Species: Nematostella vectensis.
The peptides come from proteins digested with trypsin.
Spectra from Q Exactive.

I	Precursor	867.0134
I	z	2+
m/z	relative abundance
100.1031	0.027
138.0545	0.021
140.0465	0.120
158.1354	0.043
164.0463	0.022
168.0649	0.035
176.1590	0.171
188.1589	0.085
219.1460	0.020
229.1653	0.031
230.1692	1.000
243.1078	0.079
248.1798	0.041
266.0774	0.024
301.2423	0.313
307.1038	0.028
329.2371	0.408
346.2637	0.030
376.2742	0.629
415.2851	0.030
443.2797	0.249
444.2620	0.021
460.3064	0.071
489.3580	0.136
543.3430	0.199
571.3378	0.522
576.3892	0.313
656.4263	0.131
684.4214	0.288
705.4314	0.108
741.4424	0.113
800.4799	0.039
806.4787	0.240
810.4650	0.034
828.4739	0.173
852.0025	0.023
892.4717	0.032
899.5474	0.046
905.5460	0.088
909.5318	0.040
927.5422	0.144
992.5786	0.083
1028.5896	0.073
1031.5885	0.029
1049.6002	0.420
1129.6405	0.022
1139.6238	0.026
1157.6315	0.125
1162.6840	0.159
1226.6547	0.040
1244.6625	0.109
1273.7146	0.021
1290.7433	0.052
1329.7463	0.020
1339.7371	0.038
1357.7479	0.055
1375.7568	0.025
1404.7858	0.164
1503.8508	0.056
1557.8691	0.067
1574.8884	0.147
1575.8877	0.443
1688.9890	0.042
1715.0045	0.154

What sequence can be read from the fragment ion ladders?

Precursor m/z 867.0134, charge 2+, neutral mass 1732.012 Da.

Stepping through the y ions from the C-terminus, beginning from water plus a proton (19.018):
y1 376.2742: +357.2564 = K(+229.16)
y2 489.3580: +113.0838 = L/I
y3 576.3892: +87.0312 = S
y4 705.4314: +129.0422 = E
y5 806.4787: +101.0473 = T
y6 905.5460: +99.0673 = V
y7 992.5786: +87.0326 = S
y8 1049.6002: +57.0216 = G
y9 1162.6840: +113.0838 = L/I
y10 1290.7433: +128.0593 = Q
y11 1404.7858: +114.0425 = N
From the final y ion to the whole peptide (MH+): 328.23 = V with the terminal +229.16

Series: b; read from: N-terminus; start: a proton (1.007):
b1 329.2371: +328.2298 = V with the terminal +229.16
b2 443.2797: +114.0426 = N
b3 571.3378: +128.0581 = Q
b4 684.4214: +113.0836 = L/I
b5 741.4424: +57.0210 = G
b6 828.4739: +87.0315 = S
b7 927.5422: +99.0683 = V
b8 1028.5896: +101.0474 = T
b9 1157.6315: +129.0419 = E
b10 1244.6625: +87.0310 = S
b11 1357.7479: +113.0854 = L/I
The last b ion falls 357.26 short of MH+ minus water, which corresponds to K(+229.16)

The matched peptide reads (tmt)-VNQIGSVTESIK(tmt) and has a calculated mass of 1732.014 Da. The mass differences alone cannot distinguish L from I.

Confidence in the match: 99%
Peak labels:
- 230.1692: intact tag
- 243.1078: NQ internal
- 301.2423: a1
- 329.2371: b1
- 376.2742: y1
- 415.2851: a2
- 443.2797: b2
- 489.3580: y2
- 543.3430: a3
- 571.3378: b3
- 576.3892: y3
- 656.4263: a4
- 684.4214: b4
- 705.4314: y4
- 741.4424: b5
- 800.4799: a6
- 806.4787: y5
- 810.4650: b6-H2O
- 828.4739: b6
- 899.5474: a7
- 905.5460: y6
- 909.5318: b7-H2O
- 927.5422: b7
- 992.5786: y7
- 1028.5896: b8
- 1031.5885: y8-H2O
- 1049.6002: y8
- 1129.6405: a9
- 1139.6238: b9-H2O
- 1157.6315: b9
- 1162.6840: y9
- 1226.6547: b10-H2O
- 1244.6625: b10
- 1273.7146: y10-NH3
- 1290.7433: y10
- 1329.7463: a11
- 1339.7371: b11-H2O
- 1357.7479: b11
- 1404.7858: y11